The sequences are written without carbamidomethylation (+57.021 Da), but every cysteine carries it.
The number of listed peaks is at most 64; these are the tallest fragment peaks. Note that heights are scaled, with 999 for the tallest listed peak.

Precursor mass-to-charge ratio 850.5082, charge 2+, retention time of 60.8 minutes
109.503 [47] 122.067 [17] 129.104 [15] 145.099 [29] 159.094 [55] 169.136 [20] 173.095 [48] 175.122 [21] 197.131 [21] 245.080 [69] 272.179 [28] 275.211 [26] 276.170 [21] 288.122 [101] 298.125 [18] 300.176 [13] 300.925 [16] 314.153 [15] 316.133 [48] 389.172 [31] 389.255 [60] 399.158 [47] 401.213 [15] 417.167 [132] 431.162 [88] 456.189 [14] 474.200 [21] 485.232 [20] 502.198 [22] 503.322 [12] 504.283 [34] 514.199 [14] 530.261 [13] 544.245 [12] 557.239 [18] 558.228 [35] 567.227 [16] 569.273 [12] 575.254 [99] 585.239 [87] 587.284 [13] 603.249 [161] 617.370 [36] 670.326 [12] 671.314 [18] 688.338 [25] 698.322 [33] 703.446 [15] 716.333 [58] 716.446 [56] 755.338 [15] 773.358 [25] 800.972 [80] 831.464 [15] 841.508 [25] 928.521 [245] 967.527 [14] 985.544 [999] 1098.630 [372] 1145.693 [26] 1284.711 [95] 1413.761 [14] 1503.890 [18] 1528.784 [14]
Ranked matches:
- VPTGSLTELVTVLDKK (confidence 0.70)
- something else (confidence 0.30)
Measured neutral mass: 1699.002 Da
Assigned peaks: 1098.630 = b11, 800.972 = y15++, 275.211 = y2, 1145.693 = y10, 841.508 = precursor-H2O++, 197.131 = b2, 169.136 = a2, 1503.890 = y14, 129.104 = y1-H2O, 703.446 = y6, 503.322 = y4

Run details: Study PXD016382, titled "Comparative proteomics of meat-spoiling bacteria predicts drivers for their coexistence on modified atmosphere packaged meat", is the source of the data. Sample conditions: material: bacterial cells; medium: meat simulation medium; time: exponential growth phase. Protease for the digest: trypsin. Acquired on Q Exactive HF-X with HCD.